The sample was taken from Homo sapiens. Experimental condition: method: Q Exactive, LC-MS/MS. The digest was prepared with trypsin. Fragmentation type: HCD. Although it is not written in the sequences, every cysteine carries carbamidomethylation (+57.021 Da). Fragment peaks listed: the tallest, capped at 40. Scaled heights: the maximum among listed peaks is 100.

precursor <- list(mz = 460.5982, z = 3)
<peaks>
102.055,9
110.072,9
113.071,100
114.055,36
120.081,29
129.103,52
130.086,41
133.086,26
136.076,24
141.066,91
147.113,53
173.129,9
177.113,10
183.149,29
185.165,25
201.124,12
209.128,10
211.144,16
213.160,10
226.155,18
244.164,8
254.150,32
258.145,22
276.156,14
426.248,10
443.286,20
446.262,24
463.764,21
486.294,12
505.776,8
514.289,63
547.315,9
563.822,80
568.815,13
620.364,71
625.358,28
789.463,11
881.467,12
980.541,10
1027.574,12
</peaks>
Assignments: 147.11 y1, 276.16 y2, 486.29 y4, 789.46 y6, 463.76 y7++, 1027.57 y8, 514.29 y8++, 563.82 y9++, 620.36 y10++, 141.07 b1, 254.15 b2, 129.10 y1-H2O, 130.09 y1-NH3, 258.15 y2-H2O, 505.78 y8-NH3++, 113.07 a1, 226.16 a2, 173.13 int. VT-CO, 183.15 int. PL-CO, 185.17 int. LV-CO, 201.12 int. VT, 211.14 int. PL, 213.16 int. LV, 102.06 Imm-E, 110.07 Imm-H, 120.08 Imm-F
Suggested sequence: (carb)-PLVTHRFPLEK (99%)
Modifications: carbamylation on the N-terminus
Molecular formula: C64H102N18O16
Calculated mass: 1378.7721 Da
Precursor mass error: +0.5 ppm
Intensity explained: 78%
Protein match: Sorbitol dehydrogenase (SORD, Q00796)
Taxon: Homo sapiens
Stretches of unproven order: R6-F7, P8-L9